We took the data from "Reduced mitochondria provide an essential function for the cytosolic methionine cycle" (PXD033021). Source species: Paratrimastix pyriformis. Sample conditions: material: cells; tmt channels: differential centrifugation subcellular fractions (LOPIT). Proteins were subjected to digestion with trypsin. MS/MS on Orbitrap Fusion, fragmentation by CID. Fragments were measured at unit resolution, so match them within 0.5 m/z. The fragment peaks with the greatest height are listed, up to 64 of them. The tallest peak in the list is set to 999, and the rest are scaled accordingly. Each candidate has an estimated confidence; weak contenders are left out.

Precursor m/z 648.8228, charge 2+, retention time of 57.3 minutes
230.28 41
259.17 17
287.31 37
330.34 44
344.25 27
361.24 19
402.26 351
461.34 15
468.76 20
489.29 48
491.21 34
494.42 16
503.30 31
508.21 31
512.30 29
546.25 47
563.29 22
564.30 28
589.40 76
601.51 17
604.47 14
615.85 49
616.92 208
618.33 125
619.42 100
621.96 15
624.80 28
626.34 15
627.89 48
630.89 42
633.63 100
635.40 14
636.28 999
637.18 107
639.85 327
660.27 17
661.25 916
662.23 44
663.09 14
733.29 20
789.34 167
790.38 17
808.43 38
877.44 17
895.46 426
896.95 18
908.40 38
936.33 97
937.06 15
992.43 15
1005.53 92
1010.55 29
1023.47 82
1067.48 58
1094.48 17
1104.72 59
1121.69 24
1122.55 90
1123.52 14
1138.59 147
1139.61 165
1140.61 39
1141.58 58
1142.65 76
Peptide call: [TMT6plex]-GDSGDQFSVR
Confidence: 0.99
Modified residues: a TMT 6/10/11-plex tag on the N-terminus
Chemical formula: C51[13C]4H86N15[15N]O20
Calculated monoisotopic mass: 1295.6309 Da
Mass error: +0.1 ppm
Backbone bonds with an ion: 9 of 9
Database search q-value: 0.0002
Order not shown by the fragments: none
Ions assigned: 259.17 is a1; 287.31 is b1; 344.25 is y3-17; 361.24 is y3; 402.26 is b2; 489.29 is b3; 491.21 is y4-17; 508.21 is y4; 546.25 is b4; 618.33 is y5-18; 636.28 is y5; 637.18 is y5 isotope; 639.85 is p-18^2+; 661.25 is b5; 662.23 is b5 isotope; 733.29 is y6-18; 789.34 is b6; 808.43 is y7; 877.44 is y8-18; 895.46 is y8; 908.40 is a7; 936.33 is b7; 1005.53 is b8-18; 1010.55 is y9; 1023.47 is b8; 1122.55 is b9; 1123.52 is b9 isotope